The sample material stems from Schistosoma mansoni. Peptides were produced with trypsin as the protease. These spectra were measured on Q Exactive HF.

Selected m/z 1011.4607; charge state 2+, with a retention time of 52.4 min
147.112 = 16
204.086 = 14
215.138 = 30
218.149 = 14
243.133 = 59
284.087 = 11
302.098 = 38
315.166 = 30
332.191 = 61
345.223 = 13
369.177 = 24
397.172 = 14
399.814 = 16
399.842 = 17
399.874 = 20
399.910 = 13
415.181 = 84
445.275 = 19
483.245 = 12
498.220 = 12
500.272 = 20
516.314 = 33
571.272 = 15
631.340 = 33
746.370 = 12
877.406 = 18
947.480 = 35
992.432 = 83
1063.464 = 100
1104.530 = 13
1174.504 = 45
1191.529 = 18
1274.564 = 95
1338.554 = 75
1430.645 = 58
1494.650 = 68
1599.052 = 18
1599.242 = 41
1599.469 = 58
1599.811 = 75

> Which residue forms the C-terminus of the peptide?
Lysine (K).

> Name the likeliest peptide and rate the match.
LEGDIGVM(ox)QADMDDAINAK [99%]

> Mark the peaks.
[(147.11, "y1"), (215.14, "a2"), (218.15, "y2"), (243.13, "b2"), (284.09, "EGD-H2O internal"), (302.10, "EGD internal"), (315.17, "y3-NH3"), (332.19, "y3"), (397.17, "b4-H2O"), (415.18, "b4"), (445.28, "y4"), (516.31, "y5"), (631.34, "y6"), (746.37, "y7"), (877.41, "y8"), (992.43, "y9"), (1063.46, "y10"), (1174.50, "y11-NH3"), (1191.53, "y11"), (1274.56, "y12-CH4SO"), (1338.55, "y12"), (1430.65, "y14-CH4SO"), (1494.65, "y14")]